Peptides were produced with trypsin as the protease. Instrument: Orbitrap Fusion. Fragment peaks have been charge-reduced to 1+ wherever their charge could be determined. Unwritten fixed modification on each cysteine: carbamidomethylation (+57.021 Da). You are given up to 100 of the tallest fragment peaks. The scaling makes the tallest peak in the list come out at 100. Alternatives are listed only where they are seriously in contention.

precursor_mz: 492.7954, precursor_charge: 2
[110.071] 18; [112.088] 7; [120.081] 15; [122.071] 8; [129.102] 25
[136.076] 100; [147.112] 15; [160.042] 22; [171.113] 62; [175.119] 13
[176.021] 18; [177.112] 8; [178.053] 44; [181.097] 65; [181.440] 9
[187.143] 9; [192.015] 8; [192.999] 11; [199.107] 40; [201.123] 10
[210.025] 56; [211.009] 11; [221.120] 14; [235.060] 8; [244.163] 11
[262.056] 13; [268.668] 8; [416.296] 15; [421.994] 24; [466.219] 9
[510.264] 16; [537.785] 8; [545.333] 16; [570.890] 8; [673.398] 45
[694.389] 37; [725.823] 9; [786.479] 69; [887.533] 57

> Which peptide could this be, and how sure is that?
PTLQELRK 95%

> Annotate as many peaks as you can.
y1 at 147.112; y3 at 416.296; y4 at 545.333; y5 at 673.398; y6 at 786.479; y7 at 887.533; b2 at 199.107; y1-18 at 129.102; b2-18 at 181.097; a2 at 171.113